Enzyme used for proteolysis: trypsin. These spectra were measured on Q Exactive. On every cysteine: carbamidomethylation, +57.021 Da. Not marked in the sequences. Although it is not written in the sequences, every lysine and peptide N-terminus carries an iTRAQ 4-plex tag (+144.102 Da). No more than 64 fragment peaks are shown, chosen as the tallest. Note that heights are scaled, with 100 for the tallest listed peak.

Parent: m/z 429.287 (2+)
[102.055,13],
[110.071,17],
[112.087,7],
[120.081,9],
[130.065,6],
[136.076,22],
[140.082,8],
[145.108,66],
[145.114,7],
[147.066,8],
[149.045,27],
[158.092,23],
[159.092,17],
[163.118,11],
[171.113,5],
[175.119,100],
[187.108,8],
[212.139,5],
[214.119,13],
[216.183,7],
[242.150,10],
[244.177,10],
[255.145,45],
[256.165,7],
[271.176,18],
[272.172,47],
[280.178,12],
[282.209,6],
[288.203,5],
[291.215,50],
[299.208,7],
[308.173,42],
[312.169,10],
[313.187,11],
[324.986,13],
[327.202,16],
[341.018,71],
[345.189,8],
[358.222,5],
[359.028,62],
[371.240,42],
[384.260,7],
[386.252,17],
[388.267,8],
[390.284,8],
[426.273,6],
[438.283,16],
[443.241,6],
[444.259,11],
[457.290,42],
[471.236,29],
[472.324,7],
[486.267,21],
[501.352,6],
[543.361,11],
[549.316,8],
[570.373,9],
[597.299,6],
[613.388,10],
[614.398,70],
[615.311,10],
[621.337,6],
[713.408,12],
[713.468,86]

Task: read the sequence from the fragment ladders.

The precursor at m/z 429.287 with charge 2+ has a neutral mass of 856.559 Da.

y series, read from the C-terminus, beginning at water plus a proton (19.018):
y1 175.119: +156.101 = R
y2 288.203: +113.084 = L/I
y4 472.324: +184.121 = possibly A + L/I
y5 543.361: +71.037 = A
y6 614.398: +71.037 = A
The gap from the last y ion to the whole peptide (MH+) is 243.17, which corresponds to V with the terminal +144.10

For the b series, read from the N-terminus and start from a proton (1.007):
b1 244.177: +243.170 = V with the terminal +144.10
b3 386.252: +142.075 = a mass that would fit A + A
b4 457.290: +71.038 = A
b5 570.373: +113.083 = L/I
Beyond the last b ion, up to the whole peptide (MH+, less water): 269.18 = possibly L/I + R

The matched sequence, VAAALIR, has a theoretical mass of 856.562 Da. The steps do not tell L from I, so the letters chosen there are not shown by the ladders.

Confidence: confident
Fragment matches: y1 175.119, y6 614.398, tag ion 145.108, b4 457.290, y1-NH3 158.092, y2-NH3 271.176, b3 386.252, int AAAL 327.202, int AAA 214.119, y5 543.361, b1 244.177, b5 570.373, a1 216.183, immonium R-NH3 112.087, int AAL 256.165, y4 472.324, y3-NH3 384.260, y2 288.203